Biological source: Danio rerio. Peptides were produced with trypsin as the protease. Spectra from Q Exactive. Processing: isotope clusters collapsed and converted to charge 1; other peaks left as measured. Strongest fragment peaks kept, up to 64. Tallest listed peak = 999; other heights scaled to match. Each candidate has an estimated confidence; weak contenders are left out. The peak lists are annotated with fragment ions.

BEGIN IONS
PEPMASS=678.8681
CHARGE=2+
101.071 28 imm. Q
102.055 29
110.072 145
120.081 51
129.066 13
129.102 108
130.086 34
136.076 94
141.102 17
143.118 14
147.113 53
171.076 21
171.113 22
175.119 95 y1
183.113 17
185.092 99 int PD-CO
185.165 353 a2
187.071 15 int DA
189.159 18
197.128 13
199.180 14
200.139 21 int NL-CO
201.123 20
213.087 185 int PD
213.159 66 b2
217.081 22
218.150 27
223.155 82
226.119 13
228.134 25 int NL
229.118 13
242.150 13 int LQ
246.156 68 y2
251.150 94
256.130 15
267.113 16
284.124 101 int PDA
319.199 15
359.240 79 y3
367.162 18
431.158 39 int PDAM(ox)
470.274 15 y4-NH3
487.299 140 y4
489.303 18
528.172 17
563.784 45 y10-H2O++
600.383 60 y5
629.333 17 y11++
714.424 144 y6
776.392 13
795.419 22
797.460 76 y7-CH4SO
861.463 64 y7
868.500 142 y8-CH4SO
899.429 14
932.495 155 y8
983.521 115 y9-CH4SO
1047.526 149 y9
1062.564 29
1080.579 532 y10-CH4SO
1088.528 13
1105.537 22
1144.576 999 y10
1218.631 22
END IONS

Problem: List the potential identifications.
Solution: VLPDAM(ox)NLQLAR [0.99]

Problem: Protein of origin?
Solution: Nebulin isoform X1 (neb, A0AC58GGB3), residues 1874 to 1885.

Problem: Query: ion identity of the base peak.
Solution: The peak at m/z 1144.576 is assigned to y10, which represents the last 10 residues (PDAMNLQLAR), charge 1+.